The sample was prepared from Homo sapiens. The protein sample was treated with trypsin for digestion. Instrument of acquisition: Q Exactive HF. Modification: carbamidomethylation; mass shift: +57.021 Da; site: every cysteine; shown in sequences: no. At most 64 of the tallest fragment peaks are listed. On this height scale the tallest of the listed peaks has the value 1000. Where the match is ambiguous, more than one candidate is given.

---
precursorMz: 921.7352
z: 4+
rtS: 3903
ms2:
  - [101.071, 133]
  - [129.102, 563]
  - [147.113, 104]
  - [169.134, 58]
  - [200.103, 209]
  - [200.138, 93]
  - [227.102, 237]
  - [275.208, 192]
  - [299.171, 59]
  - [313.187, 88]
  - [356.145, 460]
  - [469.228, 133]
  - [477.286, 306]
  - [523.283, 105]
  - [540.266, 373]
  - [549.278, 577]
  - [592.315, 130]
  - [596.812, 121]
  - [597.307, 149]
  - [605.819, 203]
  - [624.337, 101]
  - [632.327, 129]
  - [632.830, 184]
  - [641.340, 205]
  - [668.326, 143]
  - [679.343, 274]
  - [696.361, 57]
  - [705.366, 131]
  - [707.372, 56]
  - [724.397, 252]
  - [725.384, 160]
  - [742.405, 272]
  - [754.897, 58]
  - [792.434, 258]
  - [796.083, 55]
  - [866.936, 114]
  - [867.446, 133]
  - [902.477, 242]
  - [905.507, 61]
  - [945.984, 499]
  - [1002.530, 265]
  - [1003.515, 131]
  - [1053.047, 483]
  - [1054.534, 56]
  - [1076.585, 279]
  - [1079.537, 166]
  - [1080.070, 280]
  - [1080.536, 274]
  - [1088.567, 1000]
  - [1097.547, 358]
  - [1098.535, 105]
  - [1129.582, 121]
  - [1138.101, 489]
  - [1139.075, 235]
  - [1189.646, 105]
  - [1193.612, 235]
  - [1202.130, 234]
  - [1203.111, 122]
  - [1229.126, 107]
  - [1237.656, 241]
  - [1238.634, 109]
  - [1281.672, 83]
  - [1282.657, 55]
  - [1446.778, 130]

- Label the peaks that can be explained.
  147.113 (y1 +K); 275.208 (y2 +K); 477.286 (y4 +AM); 592.315 (y5 +D); 679.343 (y6 +S); 792.434 (y7 +I); 905.507 (y8 +I); 1076.585 (y10 +GN); 1189.646 (y11 +I); 1446.778 (y13 +KE); 866.936 (y16^2+ +NGD); 902.477 (y17^2+ +A); 945.984 (y18^2+ +S); 1002.530 (y19^2+ +I); 1053.047 (y20^2+ +T); 1088.567 (y21^2+ +A); 1138.101 (y22^2+ +V); 1202.130 (y23^2+ +Q); 1237.656 (y24^2+ +A); 742.405 (b7); 1097.547 (b10 +PEE); 549.278 (b10^2+); 605.819 (b11^2+ +I); 1281.672 (b12 +A); 641.340 (b12^2+); 705.366 (b13^2+ +Q); 754.897 (b14^2+ +V); 129.102 (y1-18); 1080.070 (y21-17^2+); 1129.582 (y22-17^2+); 1229.126 (y24-17^2+); 523.283 (b5-17); 624.337 (b6-17); 724.397 (b7-18); 725.384 (b7-17); 1079.537 (b10-18); 1080.536 (b10-17); 540.266 (b10-18^2+); 1193.612 (b11-17); 596.812 (b11-18^2+); 597.307 (b11-17^2+); 632.327 (b12-18^2+); 632.830 (b12-17^2+); 696.361 (b13-18^2+); 101.071 (a1); 200.103 (int. AQ); 227.102 (int. PE); 299.171 (int. AQV); 313.187 (int. SKP); 356.145 (int. PEE); 469.228 (int. PEEI); 668.326 (int. PEEIAQ); 867.446 (y16^2+ iso1)

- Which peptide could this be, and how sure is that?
  QSKPVTTPEEIAQVATISANGDKEIGNIISDAMKK [99%]

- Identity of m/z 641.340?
  The peak at m/z 641.340 comes from b12^2+, that is, the first 12 residues (QSKPVTTPEEIA), charge 2+.

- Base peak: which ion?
  You are looking at y21^2+ at m/z 1088.567, which corresponds to the last 21 residues (ATISANGDKEIGNIISDAMKK), charge 2+.